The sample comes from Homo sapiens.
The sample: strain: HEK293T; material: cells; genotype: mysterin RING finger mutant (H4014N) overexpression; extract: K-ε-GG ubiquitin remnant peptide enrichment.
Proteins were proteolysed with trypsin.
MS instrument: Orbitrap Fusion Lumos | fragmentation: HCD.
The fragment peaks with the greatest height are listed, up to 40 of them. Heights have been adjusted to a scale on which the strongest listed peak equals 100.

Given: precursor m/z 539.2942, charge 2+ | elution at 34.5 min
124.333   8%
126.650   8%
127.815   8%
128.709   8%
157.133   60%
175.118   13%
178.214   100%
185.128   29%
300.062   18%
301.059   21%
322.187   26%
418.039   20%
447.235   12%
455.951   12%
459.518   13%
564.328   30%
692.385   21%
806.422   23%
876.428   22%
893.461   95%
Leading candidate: ALSNQK[+114.0429]FR
Confidence in the match: almost certain, 99%
Lower-ranked matches: n/a
Modifications: a diglycine remnant of ubiquitin on K6 | Elemental formula: C46H76N16O14 | Calculated mass: 1076.5727 Da | Intensity explained: 61% | Bond coverage: 6 of 7 | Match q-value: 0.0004 | Protein match: Superkiller complex protein 2 (SKIC2, Q15477) | Protein positions: 364-371 | Protein's organism: Homo sapiens | Order not fixed by the main ion series: A1-L2
Peaks accounted for:
ion	m/z
y1	175.118
y2	322.187
y3	564.328
y4	692.385
y5	806.422
y6	893.461
y6++	447.235
b2	185.128
y6-NH3	876.428
a2	157.133